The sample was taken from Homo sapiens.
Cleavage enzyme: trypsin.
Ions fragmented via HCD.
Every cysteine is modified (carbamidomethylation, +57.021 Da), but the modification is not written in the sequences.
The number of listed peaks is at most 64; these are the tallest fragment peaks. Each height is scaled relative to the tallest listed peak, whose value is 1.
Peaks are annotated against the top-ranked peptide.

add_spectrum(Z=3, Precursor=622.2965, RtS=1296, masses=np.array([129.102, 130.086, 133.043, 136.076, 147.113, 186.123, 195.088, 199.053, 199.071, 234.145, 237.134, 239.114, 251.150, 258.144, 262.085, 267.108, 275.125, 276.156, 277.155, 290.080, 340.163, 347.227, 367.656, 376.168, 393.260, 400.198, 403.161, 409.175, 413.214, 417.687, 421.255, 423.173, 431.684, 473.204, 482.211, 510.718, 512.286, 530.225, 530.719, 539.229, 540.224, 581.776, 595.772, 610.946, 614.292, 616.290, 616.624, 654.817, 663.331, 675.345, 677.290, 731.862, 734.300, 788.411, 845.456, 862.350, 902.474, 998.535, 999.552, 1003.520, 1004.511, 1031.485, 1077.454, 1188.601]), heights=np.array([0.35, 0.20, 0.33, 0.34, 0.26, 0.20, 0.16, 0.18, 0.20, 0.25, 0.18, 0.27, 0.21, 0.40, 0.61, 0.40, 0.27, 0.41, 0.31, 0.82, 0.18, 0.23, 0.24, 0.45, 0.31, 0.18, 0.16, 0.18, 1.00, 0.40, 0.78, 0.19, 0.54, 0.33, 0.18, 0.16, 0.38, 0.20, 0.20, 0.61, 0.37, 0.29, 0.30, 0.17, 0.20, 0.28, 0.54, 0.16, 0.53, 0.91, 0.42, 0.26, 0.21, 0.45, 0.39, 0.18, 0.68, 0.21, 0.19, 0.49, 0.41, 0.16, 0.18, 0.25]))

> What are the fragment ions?
129.102 y1-H2O | 130.086 y1-NH3 | 133.043 a1 | 136.076 imm(Y) | 147.113 y1 | 195.088 int. HG | 237.134 int. VH | 239.114 int. HE-CO | 251.150 int. IH | 258.144 y2-H2O | 262.085 a2 | 267.108 int. HE | 275.125 int. HH | 276.156 y2 | 277.155 int. IY | 290.080 b2 | 367.656 b6++ | 400.198 int. YVH | 403.161 b3 | 413.214 y3 | 423.173 b7-NH3++ | 431.684 b7++ | 473.204 b8-H2O++ | 482.211 b8++ | 510.718 b9++ | 512.286 y4 | 530.225 b10-H2O++ | 530.719 b10-NH3++ | 539.229 b10++ | 540.224 b4 | 595.772 b11++ | 616.290 parent-H2O+++ | 616.624 parent-NH3+++ | 654.817 y12-NH3++ | 663.331 y12++ | 675.345 y5 | 731.862 y13++ | 734.300 b6 | 788.411 y14++ | 845.456 y7 | 902.474 y8 | 1003.520 y9 | 1077.454 b10 | 1188.601 y11

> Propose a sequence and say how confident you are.
CEIHHGQTGGIYVHEK (prob. 99%)

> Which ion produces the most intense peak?
m/z 413.214 corresponds to y3, i.e. the last 3 residues (HEK), charge 1+.

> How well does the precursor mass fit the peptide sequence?
Calculated m/z: 622.2968; error: -0.5 ppm.

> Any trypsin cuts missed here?
The peptide contains none.